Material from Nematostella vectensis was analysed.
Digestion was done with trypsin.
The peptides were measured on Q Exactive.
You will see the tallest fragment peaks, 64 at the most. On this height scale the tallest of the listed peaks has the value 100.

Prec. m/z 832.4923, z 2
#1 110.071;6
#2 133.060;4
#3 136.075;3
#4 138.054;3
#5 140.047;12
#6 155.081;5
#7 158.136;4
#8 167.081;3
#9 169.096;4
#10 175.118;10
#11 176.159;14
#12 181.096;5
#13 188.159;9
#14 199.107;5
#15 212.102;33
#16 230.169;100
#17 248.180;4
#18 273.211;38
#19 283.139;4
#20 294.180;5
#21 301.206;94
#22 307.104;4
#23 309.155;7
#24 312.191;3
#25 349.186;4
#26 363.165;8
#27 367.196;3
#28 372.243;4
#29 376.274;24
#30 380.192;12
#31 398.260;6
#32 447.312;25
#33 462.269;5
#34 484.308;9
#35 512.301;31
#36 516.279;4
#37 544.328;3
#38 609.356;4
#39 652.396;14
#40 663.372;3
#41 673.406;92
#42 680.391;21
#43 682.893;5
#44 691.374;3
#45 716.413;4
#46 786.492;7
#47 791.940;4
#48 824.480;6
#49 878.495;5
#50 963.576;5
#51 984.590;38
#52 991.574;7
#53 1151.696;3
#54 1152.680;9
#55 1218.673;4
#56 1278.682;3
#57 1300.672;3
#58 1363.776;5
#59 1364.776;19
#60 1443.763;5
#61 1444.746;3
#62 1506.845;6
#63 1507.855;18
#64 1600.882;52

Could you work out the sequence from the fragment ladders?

The neutral mass calculated from the precursor m/z 832.4923 and charge 2+ is 1662.970 Da.

Start at 19.018 (water plus a proton) and follow the y series from the C-terminus:
y1 376.274: +357.256 = K(+229.16)
y2 447.312: +71.038 = A
y4 673.406: +226.094 = a gap that fits E + P (order open)
y5 786.492: +113.086 = L/I
y7 984.590: +198.098 = a gap that fits P + T (order open)
y9 1152.680: +168.090 = a gap that fits A + P (order open)
y11 1363.776: +211.096 = a gap that fits N + P (order open)
Mass difference, last y ion to MH+: 300.20 = A with the terminal +229.16

b ladder from the N-terminus, baseline proton = 1.007:
b1 301.206: +300.199 = A with the terminal +229.16
b2 398.260: +97.054 = P
b3 512.301: +114.041 = N
b4 609.356: +97.055 = P
b5 680.391: +71.035 = A
b7 878.495: +198.104 = a gap that fits P + T (order open)
b8 991.574: +113.079 = L/I

That gives [TMT6plex]-APNPA{198.104}L{226.094}AK[TMT6plex]; these steps do not settle the rest. Read L as L or I.

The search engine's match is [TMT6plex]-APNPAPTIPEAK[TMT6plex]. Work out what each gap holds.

The gap of 198.104 is PT, calculated 198.100.
The gap of 226.094 is PE, calculated 226.095.
The whole peptide comes to 1662.971 Da, against 1662.970 measured.

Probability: 0.99
Peaks accounted for: y1 376.27; y2 447.31; y4 673.41; y5 786.49; y7 984.59; y9 1152.68; y11 1363.78; b1 301.21; b2 398.26; b3 512.30; b4 609.36; b5 680.39; b7 878.50; b8 991.57; a1 273.21; a3 484.31; a5 652.40; a8 963.58; internal PA 169.10; internal PT-H2O 181.10; internal PT 199.11; internal PN 212.10; internal NPA 283.14; internal PTI-H2O 294.18; internal PNP 309.16; internal PTI 312.19; internal PAPT 367.20; internal PNPA 380.19; cleaved tag 230.17